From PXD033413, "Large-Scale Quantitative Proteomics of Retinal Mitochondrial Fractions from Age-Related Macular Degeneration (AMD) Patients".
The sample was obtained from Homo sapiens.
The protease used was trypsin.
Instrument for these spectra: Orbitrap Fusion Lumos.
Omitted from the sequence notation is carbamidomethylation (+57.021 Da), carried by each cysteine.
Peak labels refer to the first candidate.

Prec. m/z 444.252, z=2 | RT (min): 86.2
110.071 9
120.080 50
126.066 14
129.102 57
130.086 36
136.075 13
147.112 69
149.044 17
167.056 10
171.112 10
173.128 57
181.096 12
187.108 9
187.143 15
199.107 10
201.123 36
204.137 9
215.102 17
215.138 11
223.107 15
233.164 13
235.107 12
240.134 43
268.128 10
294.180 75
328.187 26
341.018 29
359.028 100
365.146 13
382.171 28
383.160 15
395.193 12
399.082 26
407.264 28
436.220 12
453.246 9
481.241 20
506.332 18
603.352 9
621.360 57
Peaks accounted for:
120.08 → Imm-F
129.10 → y1-H2O
130.09 → y1-NH3
147.11 → y1
268.13 → b3-NH3
294.18 → y2
365.15 → b4-NH3
382.17 → b4
407.26 → y3
453.25 → a5
481.24 → b5
506.33 → y4
603.35 → y5
Interpretation: NGLD[Dehydrated]VLFK 0.70
Neutral mass: 886.489 Da